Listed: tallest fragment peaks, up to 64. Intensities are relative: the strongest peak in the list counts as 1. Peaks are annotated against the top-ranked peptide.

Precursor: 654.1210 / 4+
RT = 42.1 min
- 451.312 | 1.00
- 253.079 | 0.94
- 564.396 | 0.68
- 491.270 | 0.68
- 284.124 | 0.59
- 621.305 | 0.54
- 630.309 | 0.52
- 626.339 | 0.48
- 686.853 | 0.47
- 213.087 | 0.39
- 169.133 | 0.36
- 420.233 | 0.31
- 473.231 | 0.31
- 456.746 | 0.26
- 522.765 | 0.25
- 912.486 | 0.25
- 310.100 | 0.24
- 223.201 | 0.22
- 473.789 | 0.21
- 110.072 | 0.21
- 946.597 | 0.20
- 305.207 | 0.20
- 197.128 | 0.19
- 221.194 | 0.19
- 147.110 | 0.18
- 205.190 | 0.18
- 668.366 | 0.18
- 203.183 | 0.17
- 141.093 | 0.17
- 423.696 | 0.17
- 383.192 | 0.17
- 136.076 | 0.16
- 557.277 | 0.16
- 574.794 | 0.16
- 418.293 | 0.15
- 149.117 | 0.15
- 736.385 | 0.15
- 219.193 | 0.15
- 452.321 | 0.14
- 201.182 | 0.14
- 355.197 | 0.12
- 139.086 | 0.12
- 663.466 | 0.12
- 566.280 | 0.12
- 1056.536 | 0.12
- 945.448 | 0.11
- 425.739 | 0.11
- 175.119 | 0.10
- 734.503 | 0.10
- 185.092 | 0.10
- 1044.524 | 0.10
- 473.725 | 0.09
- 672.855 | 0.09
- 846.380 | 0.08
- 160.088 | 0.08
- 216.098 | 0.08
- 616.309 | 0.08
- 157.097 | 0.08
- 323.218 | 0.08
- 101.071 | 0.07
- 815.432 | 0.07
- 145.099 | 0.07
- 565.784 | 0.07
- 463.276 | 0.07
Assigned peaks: immonium Q 101.07, immonium H 110.07, int PDA 284.12, int VPDA 383.19, b8^2+ 423.70, y1 451.31, b9^2+ 473.23, y6^2+ 473.79, b10^2+ 522.77, b11-H2O^2+ 557.28, y2 564.40, b11^2+ 566.28, b12-H2O^2+ 621.31, b12^2+ 630.31, y3 663.47, b13^2+ 686.85, y4 734.50, b14^2+ 736.39, b8 846.38, b9 945.45, y6 946.60, b10 1044.52
Assignment: VTDHQGHAVVSQLVPVPDAVLK[iTRAQ8plex] (0.99)
Mods: an iTRAQ 8-plex tag on K22
Measured neutral mass: 2612.455 Da
Order not fixed by the main ion series: V1-A8, P15-V16, P17-D18

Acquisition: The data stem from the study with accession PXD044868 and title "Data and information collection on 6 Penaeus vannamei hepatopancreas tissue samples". Biological source: Penaeus vannamei. Conditions of this sample: material: hepatopancreas; treatment: white spot syndrome virus infection; time: 12 h post infection. Enzyme used for proteolysis: trypsin. These spectra were measured on Q Exactive HF.